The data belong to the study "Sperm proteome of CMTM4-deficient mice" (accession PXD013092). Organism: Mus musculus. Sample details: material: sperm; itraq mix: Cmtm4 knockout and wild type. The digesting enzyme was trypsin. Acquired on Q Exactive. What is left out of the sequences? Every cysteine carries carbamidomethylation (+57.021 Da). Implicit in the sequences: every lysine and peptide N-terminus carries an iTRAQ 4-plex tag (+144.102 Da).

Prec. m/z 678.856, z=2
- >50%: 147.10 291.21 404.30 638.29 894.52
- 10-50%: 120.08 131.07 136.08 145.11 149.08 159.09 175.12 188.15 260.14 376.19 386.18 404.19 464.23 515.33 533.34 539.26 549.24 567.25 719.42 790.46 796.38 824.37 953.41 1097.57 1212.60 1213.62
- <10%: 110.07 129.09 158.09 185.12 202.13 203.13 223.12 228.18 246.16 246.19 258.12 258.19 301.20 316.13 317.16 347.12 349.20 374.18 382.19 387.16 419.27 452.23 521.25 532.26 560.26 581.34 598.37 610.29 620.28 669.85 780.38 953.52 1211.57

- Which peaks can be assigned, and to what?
  291.21 (y1) | 404.30 (y2) | 533.34 (y3) | 719.42 (y4) | 790.46 (y5) | 953.52 (y6) | 1097.57 (y8) | 260.14 (b1) | 317.16 (b2) | 404.19 (b3) | 567.25 (b4) | 638.29 (b5) | 824.37 (b6) | 953.41 (b7) | 515.33 (y3-18) | 386.18 (b3-18) | 549.24 (b4-18) | 620.28 (b5-18) | 376.19 (a3) | 539.26 (a4) | 610.29 (a5) | 796.38 (a6) | 669.85 (precursor-18(2+)) | 258.12 (internal AW) | 316.13 (internal WE) | 387.16 (internal AWE) | 136.08 (imm(Y)) | 159.09 (imm(W)) | 145.11 (intact tag)

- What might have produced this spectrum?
  DGSYAWEIK
ID confidence: 99%

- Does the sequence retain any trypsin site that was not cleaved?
  There are none.

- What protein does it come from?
  LRP chaperone MESD (Mesd, Q9ERE7), residues 154 to 162.